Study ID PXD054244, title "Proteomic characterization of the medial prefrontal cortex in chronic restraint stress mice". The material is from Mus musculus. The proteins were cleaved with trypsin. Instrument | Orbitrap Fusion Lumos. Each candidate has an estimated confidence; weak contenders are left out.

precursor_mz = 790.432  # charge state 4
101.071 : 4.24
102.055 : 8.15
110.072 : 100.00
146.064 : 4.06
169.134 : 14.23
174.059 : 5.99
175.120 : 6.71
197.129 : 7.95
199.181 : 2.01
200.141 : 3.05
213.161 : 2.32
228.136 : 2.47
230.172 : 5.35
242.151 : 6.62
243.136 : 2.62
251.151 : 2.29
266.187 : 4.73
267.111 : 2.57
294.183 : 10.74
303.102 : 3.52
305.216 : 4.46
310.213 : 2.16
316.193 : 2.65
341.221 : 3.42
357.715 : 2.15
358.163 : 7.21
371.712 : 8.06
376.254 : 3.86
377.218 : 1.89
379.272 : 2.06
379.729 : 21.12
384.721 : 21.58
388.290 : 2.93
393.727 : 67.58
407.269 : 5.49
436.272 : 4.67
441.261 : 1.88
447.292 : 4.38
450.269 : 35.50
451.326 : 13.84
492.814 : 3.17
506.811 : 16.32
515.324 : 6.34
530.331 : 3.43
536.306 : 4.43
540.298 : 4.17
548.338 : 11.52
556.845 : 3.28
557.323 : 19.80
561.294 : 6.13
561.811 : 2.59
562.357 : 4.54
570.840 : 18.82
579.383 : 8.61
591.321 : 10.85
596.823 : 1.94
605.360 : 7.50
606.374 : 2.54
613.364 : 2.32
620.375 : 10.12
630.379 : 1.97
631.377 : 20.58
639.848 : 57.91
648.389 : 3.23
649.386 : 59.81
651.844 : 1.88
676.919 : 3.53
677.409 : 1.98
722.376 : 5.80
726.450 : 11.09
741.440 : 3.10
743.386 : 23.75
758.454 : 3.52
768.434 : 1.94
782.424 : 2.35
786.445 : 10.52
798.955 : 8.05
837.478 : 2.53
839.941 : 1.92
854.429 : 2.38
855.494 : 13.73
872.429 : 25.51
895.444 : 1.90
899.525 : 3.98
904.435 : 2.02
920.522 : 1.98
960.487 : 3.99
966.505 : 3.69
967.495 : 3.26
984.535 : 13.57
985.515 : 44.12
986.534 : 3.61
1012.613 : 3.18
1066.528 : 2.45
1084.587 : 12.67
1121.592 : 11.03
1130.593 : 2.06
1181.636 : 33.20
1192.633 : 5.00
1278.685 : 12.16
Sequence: [+304.2071]-AATTHLLQVLEDLEQAHEEFQK[+304.2071], firm, 99%
Modified residues: a TMTpro tag on the N-terminus and a TMTpro tag on K22
Elemental formula: C128[13C]14H226N32[15N]4O44
Matched intensity: 57%
Cleavages seen: 19 of 21
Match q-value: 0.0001
Source protein: RasGAP-activating-like protein 1 (Rasal1, Q9Z268)
Residues: 776-797
Organism: Mus musculus
Precursor neutral mass: 3157.699 Da
Identified fragments: 451.326: y1 | 579.383: y2 | 726.450: y3 | 855.494: y4 | 984.535: y5 | 1121.592: y6 | 561.294: y6^2 | 1192.633: y7 | 596.823: y7^2 | 960.487: y13^2 | 1130.593: y16^2 | 376.254: b1 | 447.292: b2 | 548.338: b3 | 649.386: b4 | 786.445: b5 | 393.727: b5^2 | 899.525: b6 | 450.269: b6^2 | 1012.613: b7 | 506.811: b7^2 | 570.840: b8^2 | 620.375: b9^2 | 676.919: b10^2 | 741.440: b11^2 | 798.955: b12^2 | 562.357: y2-17 | 837.478: y4-18 | 651.844: y8-18^2 | 895.444: y12-17^2 | 530.331: b3-18 | 631.377: b4-18 | 768.434: b5-18 | 384.721: b5-18^2 | 441.261: b6-18^2 | 758.454: a5 | 200.141: internal-QV-28 | 213.161: internal-VL | 228.136: internal-QV | 242.151: internal-LQ | 243.136: internal-LE | 251.151: internal-HL | 267.111: internal-HE | 341.221: internal-LQV | 358.163: internal-LED | 101.071: imm. Q | 102.055: imm. E | 110.072: imm. H | 305.216: intact tag